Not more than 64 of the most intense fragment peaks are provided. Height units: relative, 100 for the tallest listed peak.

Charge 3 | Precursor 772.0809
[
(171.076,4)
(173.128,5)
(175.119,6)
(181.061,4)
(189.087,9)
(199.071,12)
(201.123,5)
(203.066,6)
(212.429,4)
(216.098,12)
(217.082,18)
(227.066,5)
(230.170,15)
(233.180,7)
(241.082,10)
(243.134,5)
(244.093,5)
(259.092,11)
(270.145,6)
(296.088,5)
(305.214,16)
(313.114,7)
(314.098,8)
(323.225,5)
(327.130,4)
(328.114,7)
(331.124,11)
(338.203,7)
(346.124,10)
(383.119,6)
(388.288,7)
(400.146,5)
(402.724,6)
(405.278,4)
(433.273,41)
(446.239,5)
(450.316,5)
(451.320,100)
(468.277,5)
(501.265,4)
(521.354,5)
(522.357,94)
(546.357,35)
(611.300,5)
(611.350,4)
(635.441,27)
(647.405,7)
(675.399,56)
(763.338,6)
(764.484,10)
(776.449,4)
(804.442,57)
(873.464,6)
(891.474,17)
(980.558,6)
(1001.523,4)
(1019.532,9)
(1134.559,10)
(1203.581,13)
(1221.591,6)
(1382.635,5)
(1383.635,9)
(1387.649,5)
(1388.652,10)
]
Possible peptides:
- [TMTpro]-QLEESQDSLSEELAK[TMTpro] - 99%
PTMs: a TMTpro tag on the N-terminus and a TMTpro tag on K15
Molecular formula: C86[13C]14H166N20[15N]4O37
Calculated monoisotopic mass: 2313.2197 Da
Mass error: +0.5 ppm
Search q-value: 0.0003
Measured neutral mass: 2313.221 Da
Stretches of unproven order: S10-E11
Assignments:
SL-CO internal 173.128
ES-CO internal 189.087
ES-H2O internal 199.071
SL internal 201.123
DS internal 203.066
SQ internal 216.098
ES internal 217.082
EE-H2O internal 241.082
LE internal 243.134
QD internal 244.093
EE internal 259.092
intact tag 305.214
SQD-H2O internal 313.114
EES-H2O internal 328.114
SQD internal 331.124
EES internal 346.124
a1 405.278
b1 433.273
y1 451.320
y2 522.357
b2 546.357
y3 635.441
a3 647.405
b3 675.399
y4 764.484
a4 776.449
b4 804.442
b5-H2O 873.464
b5 891.474
y6 980.558
b6-H2O 1001.523
b6 1019.532
b7 1134.559
b8-H2O 1203.581
b8 1221.591

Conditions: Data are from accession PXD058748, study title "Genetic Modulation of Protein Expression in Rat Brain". Species: Rattus norvegicus. Experimental condition: material: whole brain. Digestion of the proteins employed trypsin. Instrument: Orbitrap Fusion; fragmentation: HCD.